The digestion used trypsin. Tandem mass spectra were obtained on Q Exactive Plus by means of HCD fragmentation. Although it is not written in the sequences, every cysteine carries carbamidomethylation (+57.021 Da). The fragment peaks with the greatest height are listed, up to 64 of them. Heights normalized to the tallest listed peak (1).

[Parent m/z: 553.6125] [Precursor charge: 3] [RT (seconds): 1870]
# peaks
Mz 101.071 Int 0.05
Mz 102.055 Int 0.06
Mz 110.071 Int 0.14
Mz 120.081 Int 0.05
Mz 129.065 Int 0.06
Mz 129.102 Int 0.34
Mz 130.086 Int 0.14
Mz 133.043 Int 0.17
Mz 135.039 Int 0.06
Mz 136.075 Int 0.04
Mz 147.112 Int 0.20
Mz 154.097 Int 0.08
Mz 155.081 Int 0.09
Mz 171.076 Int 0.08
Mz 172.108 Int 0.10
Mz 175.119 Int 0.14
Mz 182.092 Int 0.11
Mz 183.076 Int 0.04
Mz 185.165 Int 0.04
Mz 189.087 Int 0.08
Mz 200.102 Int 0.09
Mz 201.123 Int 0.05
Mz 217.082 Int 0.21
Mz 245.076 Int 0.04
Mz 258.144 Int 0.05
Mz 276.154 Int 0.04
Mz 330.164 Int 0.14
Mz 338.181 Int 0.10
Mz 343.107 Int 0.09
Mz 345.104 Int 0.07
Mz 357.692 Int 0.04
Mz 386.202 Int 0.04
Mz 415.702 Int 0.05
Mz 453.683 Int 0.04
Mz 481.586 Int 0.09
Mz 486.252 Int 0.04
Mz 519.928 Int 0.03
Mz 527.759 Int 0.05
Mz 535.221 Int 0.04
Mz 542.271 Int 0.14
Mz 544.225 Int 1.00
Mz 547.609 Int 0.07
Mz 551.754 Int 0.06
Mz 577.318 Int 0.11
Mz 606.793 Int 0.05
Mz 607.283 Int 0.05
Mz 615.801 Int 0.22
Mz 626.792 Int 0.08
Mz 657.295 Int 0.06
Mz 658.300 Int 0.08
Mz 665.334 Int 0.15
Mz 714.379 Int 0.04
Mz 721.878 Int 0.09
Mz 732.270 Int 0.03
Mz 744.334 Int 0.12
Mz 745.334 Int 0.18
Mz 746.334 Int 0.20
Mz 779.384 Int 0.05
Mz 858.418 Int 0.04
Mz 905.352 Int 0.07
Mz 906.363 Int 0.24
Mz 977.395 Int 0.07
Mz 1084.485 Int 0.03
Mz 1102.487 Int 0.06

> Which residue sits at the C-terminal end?
Residue: lysine (K).

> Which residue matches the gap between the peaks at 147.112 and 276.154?
The step is 129.042; glutamate (E) has residue mass 129.043 and matches it.

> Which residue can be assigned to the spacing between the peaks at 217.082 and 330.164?
The separation is 113.082, consistent with leucine or isoleucine (L/I) at residue mass 113.084.

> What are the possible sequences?
TDLVKDESGHSTLEK, very strong

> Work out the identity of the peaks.
147.112	y1
276.154	y2
577.318	y5
714.379	y6
357.692	y6 2+
386.202	y7 2+
1102.487	y10
551.754	y10 2+
615.801	y11 2+
665.334	y12 2+
721.878	y13 2+
481.586	y13 3+
779.384	y14 2+
519.928	y14 3+
217.082	b2
330.164	b3
129.102	y1-H2O
130.086	y1-NH3
258.144	y2-H2O
1084.485	y10-H2O
606.793	y11-H2O 2+
607.283	y11-NH3 2+
626.792	b12-H2O 2+
189.087	a2
547.609	precursor-H2O 3+
102.055	imm E
110.071	imm H